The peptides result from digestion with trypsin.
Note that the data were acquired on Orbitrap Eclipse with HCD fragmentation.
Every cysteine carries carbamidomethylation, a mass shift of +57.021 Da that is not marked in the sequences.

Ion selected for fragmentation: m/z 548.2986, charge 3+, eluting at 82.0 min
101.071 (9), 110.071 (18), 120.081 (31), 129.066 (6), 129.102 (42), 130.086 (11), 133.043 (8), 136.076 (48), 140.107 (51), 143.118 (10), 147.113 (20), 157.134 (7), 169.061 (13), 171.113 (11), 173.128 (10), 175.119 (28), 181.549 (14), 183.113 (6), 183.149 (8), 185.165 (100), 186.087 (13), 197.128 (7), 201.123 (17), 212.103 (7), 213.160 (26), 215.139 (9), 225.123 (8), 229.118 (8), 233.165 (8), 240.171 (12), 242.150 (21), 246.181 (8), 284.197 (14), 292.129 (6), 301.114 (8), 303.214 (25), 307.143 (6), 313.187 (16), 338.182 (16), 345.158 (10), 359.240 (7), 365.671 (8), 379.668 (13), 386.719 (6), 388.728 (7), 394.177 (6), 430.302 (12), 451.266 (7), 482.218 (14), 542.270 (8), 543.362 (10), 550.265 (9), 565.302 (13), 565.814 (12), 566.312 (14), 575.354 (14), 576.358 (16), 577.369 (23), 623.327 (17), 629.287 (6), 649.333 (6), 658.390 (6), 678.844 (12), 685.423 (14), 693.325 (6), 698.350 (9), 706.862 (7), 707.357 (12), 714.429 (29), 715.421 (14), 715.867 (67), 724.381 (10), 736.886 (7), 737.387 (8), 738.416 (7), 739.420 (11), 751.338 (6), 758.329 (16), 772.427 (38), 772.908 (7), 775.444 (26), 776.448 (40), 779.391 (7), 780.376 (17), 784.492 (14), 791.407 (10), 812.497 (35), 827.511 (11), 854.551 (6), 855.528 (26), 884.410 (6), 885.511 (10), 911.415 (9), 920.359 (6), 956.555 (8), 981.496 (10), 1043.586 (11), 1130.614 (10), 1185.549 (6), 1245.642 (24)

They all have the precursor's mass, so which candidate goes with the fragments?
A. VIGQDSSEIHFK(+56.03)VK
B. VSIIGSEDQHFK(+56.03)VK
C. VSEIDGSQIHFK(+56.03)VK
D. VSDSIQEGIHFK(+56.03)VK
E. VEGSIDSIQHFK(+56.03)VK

(A)
Series b and y, matched ions: 14 for A, 5 for B, 6 for C, 6 for D and 6 for E.

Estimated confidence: good, 90%
Interpreted peaks: {"147.113": "y1", "246.181": "y2", "430.302": "y3", "577.369": "y4", "714.429": "y5", "827.511": "y6", "956.555": "y7", "1043.586": "y8", "1130.614": "y9", "565.814": "y9^2+", "1245.642": "y10", "623.327": "y10^2+", "715.867": "y12^2+", "213.160": "b2", "129.102": "y1-18", "130.086": "y1-17", "678.844": "y11-17^2+", "706.862": "y12-18^2+", "707.357": "y12-17^2+", "185.165": "a2", "301.114": "int(GQD)", "101.071": "immonium Q", "110.071": "immonium H", "120.081": "immonium F", "566.312": "y9^2+ iso1"}